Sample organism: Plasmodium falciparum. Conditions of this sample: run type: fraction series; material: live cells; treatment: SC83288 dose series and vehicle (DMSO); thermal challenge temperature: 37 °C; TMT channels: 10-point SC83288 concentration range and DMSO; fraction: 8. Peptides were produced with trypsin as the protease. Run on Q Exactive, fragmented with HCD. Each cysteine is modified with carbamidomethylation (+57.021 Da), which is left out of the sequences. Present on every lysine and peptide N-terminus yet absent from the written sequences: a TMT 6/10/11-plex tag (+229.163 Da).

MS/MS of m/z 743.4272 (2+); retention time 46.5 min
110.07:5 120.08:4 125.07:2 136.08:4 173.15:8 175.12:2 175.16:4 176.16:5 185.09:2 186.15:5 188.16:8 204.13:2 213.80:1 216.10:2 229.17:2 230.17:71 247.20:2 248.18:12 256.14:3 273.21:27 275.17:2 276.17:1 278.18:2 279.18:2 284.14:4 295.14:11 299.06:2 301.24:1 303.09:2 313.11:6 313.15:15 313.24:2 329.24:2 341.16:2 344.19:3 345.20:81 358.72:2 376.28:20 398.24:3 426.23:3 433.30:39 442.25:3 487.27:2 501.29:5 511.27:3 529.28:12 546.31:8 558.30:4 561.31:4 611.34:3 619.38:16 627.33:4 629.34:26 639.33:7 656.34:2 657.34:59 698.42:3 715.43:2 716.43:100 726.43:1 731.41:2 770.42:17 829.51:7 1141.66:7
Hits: {"DPSQIPWGK": "99%"}
Chemical formula: C63[13C]8H110N14[15N]2O18 | Calculated mass: 1484.8393 Da | Precursor mass error: +0.4 ppm | Share of listed intensity explained: 77% | Bond coverage: 8 of 8 | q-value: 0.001 | Observed mass: 1484.840 Da | Residues whose order the peaks leave open: none
Labelled peaks: {"y1": 376.28, "y2": 433.30, "y3": 619.38, "y4": 716.43, "y4++": 358.72, "y5": 829.51, "y8": 1141.66, "b1": 345.20, "b2": 442.25, "b3": 529.28, "b4": 657.34, "b5": 770.42, "y4-H2O": 698.42, "b3-H2O": 511.27, "b4-H2O": 639.33, "a3": 501.29, "a4": 629.34, "int PS": 185.09, "int SQ": 216.10, "int PW-CO": 256.14, "int PW": 284.14, "int PSQ-H2O": 295.14, "int PSQ": 313.15, "int PWG": 341.16, "int PSQI": 426.23, "cleaved tag": 230.17}